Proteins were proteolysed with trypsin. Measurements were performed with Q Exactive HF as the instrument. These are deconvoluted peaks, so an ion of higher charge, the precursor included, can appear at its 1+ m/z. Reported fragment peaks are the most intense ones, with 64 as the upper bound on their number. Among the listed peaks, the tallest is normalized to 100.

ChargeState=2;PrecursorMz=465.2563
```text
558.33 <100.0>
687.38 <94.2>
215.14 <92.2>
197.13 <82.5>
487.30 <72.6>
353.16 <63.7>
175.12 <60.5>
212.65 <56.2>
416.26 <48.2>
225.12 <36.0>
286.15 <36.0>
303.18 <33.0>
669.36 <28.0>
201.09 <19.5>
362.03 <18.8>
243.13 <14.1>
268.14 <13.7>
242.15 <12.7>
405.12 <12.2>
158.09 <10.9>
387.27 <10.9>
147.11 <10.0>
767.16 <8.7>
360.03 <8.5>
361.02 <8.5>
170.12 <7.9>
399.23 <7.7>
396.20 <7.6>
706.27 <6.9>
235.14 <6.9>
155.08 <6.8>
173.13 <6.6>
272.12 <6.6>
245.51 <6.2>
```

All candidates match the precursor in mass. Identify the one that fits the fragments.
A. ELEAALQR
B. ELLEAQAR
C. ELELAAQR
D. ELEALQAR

A, peptide ELEAALQR. b and y ions matched to peaks: 7 for A, 3 for B, 5 for C and 5 for D.

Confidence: 99%
Fragment annotation: y5 = 558.33; y6 = 687.38; a2 = 215.14; y4 = 487.30; y1 = 175.12; y3 = 416.26; b2-H2O = 225.12; y2-NH3 = 286.15; y2 = 303.18; y6-H2O = 669.36; int(EA) = 201.09; b2 = 243.13; int(LQ) = 242.15; y1-NH3 = 158.09; y3-NH3 = 399.23; int(EAA) = 272.12